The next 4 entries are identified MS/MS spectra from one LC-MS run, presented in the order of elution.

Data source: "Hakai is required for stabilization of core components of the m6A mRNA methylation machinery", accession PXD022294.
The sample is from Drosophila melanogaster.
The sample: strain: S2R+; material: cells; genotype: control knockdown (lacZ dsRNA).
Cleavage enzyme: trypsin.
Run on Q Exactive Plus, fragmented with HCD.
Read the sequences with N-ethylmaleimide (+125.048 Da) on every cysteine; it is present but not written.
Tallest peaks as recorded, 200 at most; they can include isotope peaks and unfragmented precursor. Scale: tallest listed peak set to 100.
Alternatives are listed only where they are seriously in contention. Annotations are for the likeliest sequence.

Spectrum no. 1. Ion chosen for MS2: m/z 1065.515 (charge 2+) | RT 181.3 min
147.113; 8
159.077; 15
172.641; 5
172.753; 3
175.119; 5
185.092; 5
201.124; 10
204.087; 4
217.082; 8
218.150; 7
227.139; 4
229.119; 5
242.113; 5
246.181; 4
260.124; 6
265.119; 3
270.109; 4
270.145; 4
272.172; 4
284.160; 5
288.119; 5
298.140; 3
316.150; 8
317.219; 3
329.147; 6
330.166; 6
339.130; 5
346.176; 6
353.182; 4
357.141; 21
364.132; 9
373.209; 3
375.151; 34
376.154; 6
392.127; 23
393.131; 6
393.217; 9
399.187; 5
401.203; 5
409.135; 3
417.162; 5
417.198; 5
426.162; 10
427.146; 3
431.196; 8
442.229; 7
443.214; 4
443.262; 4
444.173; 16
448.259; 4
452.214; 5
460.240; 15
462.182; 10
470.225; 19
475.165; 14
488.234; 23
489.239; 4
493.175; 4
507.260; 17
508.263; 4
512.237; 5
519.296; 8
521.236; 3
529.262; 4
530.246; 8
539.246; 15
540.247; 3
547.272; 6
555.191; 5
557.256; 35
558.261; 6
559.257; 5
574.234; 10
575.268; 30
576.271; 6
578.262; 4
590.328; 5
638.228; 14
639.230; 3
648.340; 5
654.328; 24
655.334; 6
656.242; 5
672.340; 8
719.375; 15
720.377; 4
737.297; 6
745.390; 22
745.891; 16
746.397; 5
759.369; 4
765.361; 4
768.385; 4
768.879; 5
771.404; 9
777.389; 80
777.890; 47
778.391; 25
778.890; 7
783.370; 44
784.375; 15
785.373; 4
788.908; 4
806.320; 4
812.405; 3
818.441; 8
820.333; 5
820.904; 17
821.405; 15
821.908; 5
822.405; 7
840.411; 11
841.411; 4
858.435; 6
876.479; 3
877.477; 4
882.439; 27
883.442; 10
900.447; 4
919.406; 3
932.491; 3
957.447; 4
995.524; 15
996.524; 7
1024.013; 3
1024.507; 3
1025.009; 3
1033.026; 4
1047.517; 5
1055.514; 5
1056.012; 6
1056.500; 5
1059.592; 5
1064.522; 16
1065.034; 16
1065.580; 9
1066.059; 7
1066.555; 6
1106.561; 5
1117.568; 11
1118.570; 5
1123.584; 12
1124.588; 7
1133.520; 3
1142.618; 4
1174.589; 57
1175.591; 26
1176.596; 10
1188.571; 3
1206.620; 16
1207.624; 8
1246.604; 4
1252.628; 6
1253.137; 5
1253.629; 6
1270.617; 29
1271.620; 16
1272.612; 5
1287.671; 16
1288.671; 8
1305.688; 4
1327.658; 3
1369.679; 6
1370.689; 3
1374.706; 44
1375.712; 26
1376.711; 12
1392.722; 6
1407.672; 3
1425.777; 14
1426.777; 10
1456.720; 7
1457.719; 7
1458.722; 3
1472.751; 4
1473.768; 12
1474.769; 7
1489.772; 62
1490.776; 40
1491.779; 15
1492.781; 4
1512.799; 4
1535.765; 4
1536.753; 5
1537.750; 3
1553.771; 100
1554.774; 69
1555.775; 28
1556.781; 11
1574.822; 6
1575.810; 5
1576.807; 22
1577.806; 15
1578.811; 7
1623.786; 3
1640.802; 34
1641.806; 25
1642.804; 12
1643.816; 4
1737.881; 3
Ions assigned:
147.113	y1 +K
218.150	y2 +A
317.219	y3 +V
448.259	y4 +M
519.296	y5 +A
648.340	y6 +E
719.375	y7 +A
818.441	y8 +V
932.491	y9 +N
1117.568	y11 +GQ
1174.589	y12 +G
1287.671	y13 +I
1374.706	y14 +S
1473.768	y15 +V
1574.822	y16 +T
1737.881	y17 +Y
392.127	b2 +YC
555.191	b3 +Y
656.242	b4 +T
201.124	y2-NH3
638.228	b4-H2O
737.297	b5-H2O
364.132	a2
1056.500	p-NH3^2
431.196	int EAMV
475.165	int CYT-H2O
493.175	int CYT
393.131	b2+i
639.230	b4-H2O+i
720.377	y7+i
1118.570	y11+i
1175.591	y12+i
1176.596	y12+2i
1288.671	y13+i
1375.712	y14+i
1376.711	y14+2i
1474.769	y15+i
Putative IDs:
- YCYTVSIGGQNVAEAMVAK with an M+1 precursor, 90%
Molecular formula: C93H145N23O30S2 | Residues the ladder does not order: Y1-C2, G9-Q10

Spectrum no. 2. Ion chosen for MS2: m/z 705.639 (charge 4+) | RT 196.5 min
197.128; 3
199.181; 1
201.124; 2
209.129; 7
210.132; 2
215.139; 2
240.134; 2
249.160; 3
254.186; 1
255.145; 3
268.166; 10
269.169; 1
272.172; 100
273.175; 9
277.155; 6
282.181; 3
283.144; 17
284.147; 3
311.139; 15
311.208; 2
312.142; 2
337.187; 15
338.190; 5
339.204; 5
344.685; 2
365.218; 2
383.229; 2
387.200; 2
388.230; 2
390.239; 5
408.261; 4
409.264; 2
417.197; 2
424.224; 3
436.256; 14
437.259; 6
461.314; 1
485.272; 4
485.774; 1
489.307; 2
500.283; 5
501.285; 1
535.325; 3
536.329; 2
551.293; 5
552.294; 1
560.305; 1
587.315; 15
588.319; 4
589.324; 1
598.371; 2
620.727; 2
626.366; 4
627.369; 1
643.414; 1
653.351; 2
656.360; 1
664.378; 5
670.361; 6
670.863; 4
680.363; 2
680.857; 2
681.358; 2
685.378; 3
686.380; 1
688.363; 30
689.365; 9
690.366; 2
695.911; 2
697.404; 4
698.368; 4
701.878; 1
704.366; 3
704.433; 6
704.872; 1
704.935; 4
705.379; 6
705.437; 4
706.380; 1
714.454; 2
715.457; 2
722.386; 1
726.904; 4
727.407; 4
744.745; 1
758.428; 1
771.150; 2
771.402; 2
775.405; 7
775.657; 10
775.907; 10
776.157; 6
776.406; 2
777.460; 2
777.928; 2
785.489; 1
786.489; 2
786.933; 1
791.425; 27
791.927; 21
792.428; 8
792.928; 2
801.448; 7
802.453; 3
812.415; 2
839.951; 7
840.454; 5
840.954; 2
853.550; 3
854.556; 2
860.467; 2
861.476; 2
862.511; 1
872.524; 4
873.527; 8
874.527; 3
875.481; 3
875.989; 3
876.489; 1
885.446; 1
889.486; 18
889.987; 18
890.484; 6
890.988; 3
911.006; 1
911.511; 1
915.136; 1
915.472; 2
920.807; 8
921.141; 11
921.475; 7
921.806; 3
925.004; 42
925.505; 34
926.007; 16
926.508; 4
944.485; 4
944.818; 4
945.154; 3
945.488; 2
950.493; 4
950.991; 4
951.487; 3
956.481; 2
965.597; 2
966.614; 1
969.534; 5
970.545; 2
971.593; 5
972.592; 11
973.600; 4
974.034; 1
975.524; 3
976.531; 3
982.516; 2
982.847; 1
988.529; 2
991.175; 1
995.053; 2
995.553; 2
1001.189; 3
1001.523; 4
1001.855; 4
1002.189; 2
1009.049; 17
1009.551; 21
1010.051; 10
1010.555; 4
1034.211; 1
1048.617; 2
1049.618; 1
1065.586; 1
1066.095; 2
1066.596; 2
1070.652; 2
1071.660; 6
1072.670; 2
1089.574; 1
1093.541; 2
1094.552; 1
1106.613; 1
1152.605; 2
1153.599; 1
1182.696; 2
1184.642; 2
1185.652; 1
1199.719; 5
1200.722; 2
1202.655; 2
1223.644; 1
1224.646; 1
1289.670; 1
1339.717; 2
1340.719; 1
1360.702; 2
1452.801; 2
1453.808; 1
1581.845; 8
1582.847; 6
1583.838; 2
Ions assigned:
272.172	y2 +PR
387.200	y3 +D
500.283	y4 +L
587.315	y5 +S
688.363	y6 +T
344.685	y6^2
801.448	y7 +I
969.534	y9 +PA
485.272	y9^2
277.155	b2 +LY
390.239	b3 +L
489.307	b4 +V
626.366	b5 +H
697.404	b6 +A
860.467	b7 +Y
988.529	b9 +GA
1089.574	b10 +T
1202.655	b11 +I
1339.717	b12 +H
670.361	b12^2
1452.801	b13 +L
726.904	b13^2
1581.845	b14 +E
791.425	b14^2
839.951	b15^2 +P
560.305	b15^3
889.486	b16^2 +V
925.004	b17^2 +A
1009.049	b19^2 +PA
1065.586	b20^2 +I
255.145	y2-NH3
1184.642	b11-H2O
249.160	a2
461.314	a4
598.371	a5
197.128	int PV
201.124	int SL
215.139	int TI
240.134	int APA
268.166	int PVA
282.181	int PAI
339.204	int VAPA
365.218	int PVAP
383.229	int PAIT
417.197	int TSLD
436.256	int PVAPA
269.169	int PVA+i
273.175	y2+i
437.259	int PVAPA+i
485.774	y9^2+i
501.285	y4+i
588.319	y5+i
589.324	y5+2i
627.369	b5+i
670.863	b12^2+i
689.365	y6+i
690.366	y6+2i
727.407	b13^2+i
791.927	b14^2+i
792.428	b14^2+2i
792.928	b14^2+3i
802.453	y7+i
840.454	b15^2+i
840.954	b15^2+2i
861.476	b7+i
889.987	b16^2+i
890.484	b16^2+2i
890.988	b16^2+3i
925.505	b17^2+i
926.007	b17^2+2i
926.508	b17^2+3i
970.545	y9+i
1009.551	b19^2+i
1010.051	b19^2+2i
1010.555	b19^2+3i
1066.095	b20^2+i
1066.596	b20^2+2i
1185.652	b11-H2O+i
1340.719	b12+i
1453.808	b13+i
1582.847	b14+i
1583.838	b14+2i
Putative IDs:
- LYLVHAYGATIHLEPVAPAITSLDPR with an M+2 precursor, 99%
Molecular formula: C131H205N33O36 | Residues the ladder does not order: L1-Y2, G8-A9, P18-A19, P25-R26

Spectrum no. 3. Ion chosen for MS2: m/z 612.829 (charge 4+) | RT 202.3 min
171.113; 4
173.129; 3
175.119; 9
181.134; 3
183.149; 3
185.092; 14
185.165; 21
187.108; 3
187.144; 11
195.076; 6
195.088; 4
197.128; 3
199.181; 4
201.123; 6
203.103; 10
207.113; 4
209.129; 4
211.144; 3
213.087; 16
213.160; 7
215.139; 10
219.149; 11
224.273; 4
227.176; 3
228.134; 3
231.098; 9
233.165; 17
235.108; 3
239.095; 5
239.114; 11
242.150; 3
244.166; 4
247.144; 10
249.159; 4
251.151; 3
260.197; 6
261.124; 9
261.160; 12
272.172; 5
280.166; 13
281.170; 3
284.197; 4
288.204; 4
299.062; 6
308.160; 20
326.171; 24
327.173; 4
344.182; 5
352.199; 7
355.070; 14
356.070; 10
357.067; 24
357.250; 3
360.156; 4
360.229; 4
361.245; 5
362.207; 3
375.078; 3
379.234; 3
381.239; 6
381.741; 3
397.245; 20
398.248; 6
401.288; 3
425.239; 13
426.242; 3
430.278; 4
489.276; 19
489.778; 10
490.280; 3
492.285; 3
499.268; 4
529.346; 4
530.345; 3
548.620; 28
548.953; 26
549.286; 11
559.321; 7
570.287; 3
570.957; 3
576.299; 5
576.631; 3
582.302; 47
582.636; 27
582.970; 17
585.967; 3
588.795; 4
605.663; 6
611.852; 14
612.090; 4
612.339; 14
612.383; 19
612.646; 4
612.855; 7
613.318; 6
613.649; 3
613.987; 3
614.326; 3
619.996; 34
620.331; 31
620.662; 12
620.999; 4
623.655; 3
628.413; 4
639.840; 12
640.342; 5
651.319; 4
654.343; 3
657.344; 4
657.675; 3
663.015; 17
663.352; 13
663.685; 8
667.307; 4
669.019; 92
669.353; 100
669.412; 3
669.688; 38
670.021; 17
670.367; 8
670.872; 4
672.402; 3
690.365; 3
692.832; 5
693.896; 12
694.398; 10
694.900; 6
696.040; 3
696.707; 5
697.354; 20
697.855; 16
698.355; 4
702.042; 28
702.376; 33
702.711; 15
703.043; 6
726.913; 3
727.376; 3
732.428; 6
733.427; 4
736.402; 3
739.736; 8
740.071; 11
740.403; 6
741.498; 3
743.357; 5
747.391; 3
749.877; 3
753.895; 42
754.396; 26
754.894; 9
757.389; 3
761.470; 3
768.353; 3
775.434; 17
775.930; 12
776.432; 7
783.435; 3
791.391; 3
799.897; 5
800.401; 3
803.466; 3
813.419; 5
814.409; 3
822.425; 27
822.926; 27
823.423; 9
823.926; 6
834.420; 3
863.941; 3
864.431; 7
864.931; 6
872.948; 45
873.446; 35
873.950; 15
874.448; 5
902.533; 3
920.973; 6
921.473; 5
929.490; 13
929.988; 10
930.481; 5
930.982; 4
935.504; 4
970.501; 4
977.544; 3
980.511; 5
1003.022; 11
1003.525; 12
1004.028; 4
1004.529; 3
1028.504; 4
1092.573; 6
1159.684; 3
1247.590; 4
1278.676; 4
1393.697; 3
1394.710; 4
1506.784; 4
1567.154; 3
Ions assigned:
260.197	y2 +LK
361.245	y3 +T
492.285	y4 +M
761.470	y6 +RI
381.239	y6^2
977.544	y8 +TD
489.276	y8^2
1092.573	y9 +D
1278.676	y11 +SV
639.840	y11^2
1393.697	y12 +D
697.354	y12^2
1506.784	y13 +L
753.895	y13^2
822.425	y14^2 +H
548.620	y14^3
872.948	y15^2 +T
582.302	y15^3
929.490	y16^2 +L
619.996	y16^3
1003.022	y17^2 +F
669.019	y17^3
702.042	y18^3 +V
739.736	y19^3 +L
231.098	b2 +ET
344.182	b3 +L
813.419	y14-H2O^2
863.941	y15-H2O^2
864.431	y15-NH3^2
920.973	y16-NH3^2
213.087	b2-H2O
326.171	b3-H2O
425.239	b4-H2O
203.103	a2
185.165	int LV-CO
187.108	int SV
187.144	int TL-CO
197.128	int TL-H2O
213.160	int LV
215.139	int TL
219.149	int VF-CO
233.165	int FL-CO
239.114	int TH
247.144	int VF
251.151	int HL
261.160	int FL
352.199	int LTH
360.229	int LVF
362.207	int FLT
499.268	int FLTH
327.173	b3-H2O+i
381.741	y6^2+i
426.242	b4-H2O+i
489.778	y8^2+i
490.280	y8^2+2i
548.953	y14^3+i
549.286	y14^3+2i
582.636	y15^3+i
582.970	y15^3+2i
620.331	y16^3+i
620.662	y16^3+2i
620.999	y16^3+3i
640.342	y11^2+i
669.353	y17^3+i
669.688	y17^3+2i
670.021	y17^3+3i
697.855	y12^2+i
698.355	y12^2+2i
702.376	y18^3+i
702.711	y18^3+2i
703.043	y18^3+3i
740.071	y19^3+i
740.403	y19^3+2i
754.396	y13^2+i
754.894	y13^2+2i
822.926	y14^2+i
823.423	y14^2+2i
823.926	y14^2+3i
864.931	y15-NH3^2+i
873.446	y15^2+i
873.950	y15^2+2i
874.448	y15^2+3i
921.473	y16-NH3^2+i
929.988	y16^2+i
1003.525	y17^2+i
1004.028	y17^2+2i
1004.529	y17^2+3i
1394.710	y12+i
Putative IDs:
- ETLVFLTHLDSVDTDRIMTLK with an M+1 precursor, 99%
Molecular formula: C108H179N27O35S | Residues the ladder does not order: E1-T2, S11-V12, T14-D15, R16-I17, L20-K21

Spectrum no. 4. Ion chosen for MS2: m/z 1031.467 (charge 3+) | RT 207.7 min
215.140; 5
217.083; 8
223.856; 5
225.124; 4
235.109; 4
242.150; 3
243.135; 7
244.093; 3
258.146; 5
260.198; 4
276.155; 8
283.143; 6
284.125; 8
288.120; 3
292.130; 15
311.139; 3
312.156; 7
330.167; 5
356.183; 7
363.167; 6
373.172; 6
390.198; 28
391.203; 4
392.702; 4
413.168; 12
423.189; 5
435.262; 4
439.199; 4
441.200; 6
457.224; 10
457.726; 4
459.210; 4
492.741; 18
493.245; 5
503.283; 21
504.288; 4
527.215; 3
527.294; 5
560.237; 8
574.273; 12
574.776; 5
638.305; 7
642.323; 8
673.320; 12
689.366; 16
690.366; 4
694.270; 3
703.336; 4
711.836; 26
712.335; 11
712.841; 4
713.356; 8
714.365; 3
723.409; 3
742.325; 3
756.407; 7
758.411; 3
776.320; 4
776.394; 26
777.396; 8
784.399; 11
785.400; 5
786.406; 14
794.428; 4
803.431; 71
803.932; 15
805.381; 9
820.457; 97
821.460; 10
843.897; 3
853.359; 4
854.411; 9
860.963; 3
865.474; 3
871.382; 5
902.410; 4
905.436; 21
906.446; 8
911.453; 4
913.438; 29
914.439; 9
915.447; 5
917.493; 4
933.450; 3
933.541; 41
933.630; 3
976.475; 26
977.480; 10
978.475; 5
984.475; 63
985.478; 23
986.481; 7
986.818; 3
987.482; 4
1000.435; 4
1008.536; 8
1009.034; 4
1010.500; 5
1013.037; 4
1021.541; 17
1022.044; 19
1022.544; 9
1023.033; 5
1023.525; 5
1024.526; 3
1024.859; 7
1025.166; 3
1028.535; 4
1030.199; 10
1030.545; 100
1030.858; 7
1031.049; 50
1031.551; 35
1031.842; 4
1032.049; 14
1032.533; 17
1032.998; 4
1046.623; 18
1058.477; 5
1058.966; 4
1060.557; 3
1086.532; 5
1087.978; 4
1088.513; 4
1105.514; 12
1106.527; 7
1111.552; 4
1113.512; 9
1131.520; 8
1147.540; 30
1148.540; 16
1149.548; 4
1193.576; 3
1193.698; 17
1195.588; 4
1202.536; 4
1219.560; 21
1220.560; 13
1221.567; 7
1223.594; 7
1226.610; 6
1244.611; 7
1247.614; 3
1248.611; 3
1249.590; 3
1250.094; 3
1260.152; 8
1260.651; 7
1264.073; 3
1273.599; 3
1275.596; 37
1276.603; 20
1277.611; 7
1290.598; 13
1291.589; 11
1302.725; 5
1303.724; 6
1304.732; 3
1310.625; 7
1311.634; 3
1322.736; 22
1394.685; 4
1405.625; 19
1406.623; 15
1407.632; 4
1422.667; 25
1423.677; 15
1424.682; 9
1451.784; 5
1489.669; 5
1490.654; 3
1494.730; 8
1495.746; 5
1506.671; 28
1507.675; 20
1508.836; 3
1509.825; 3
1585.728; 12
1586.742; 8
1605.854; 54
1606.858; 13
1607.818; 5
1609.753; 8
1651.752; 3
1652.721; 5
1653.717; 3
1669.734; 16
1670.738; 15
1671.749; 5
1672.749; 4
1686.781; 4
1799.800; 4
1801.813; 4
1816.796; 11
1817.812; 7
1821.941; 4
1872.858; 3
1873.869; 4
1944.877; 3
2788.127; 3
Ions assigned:
276.155	y2 +EK
390.198	y3 +N
503.283	y4 +L
689.366	y5 +W
776.394	y6 +S
905.436	y7 +E
976.475	y8 +A
1105.514	y9 +E
1219.560	y10 +N
1290.598	y11 +A
1405.625	y12 +D
1506.671	y13 +T
1669.734	y14 +Y
1816.796	y15 +F
1944.877	y16 +Q
527.294	b4
642.323	b5 +D
713.356	b6 +A
784.399	b7 +A
392.702	b7^2
913.438	b8 +E
457.224	b8^2
984.475	b9 +A
492.741	b9^2
1147.540	b10 +Y
574.273	b10^2
1275.596	b11 +Q
638.305	b11^2
1422.667	b12 +F
711.836	b12^2
1585.728	b13 +Y
1686.781	b14 +T
843.897	b14^2
1801.813	b15 +D
1872.858	b16 +A
1058.477	b18^2 +NE
258.146	y2-H2O
373.172	y3-NH3
1202.536	y10-NH3
1652.721	y14-NH3
215.140	int LE-CO
217.083	int TD
225.124	int LE-H2O
235.109	int AY
242.150	int QL
243.135	int LE
244.093	int NE
283.143	int FY-CO
288.120	int TDA
292.130	int YQ
311.139	int FY
363.167	int AYQ
439.199	int YQF
527.215	int FYTD
391.203	y3+i
457.726	b8^2+i
493.245	b9^2+i
504.288	y4+i
574.776	b10^2+i
690.366	y5+i
712.335	b12^2+i
712.841	b12^2+2i
714.365	b6+i
777.396	y6+i
785.400	b7+i
906.446	y7+i
914.439	b8+i
915.447	b8+2i
977.480	y8+i
978.475	y8+2i
985.478	b9+i
986.481	b9+2i
987.482	b9+3i
1106.527	y9+i
1148.540	b10+i
1149.548	b10+2i
1220.560	y10+i
1221.567	y10+2i
1276.603	b11+i
1277.611	b11+2i
1406.623	y12+i
1407.632	y12+2i
1423.677	b12+i
1424.682	b12+2i
1507.675	y13+i
1586.742	b13+i
1653.717	y14-NH3+i
1670.738	y14+i
1671.749	y14+2i
1672.749	y14+3i
1817.812	y15+i
1873.869	b16+i
Putative IDs:
- RQLEDAAEAYQFYTDANEAESWLNEK with an M+1 precursor, 99%
Molecular formula: C135H195N35O49 | Residues the ladder does not order: R1-E4, E25-K26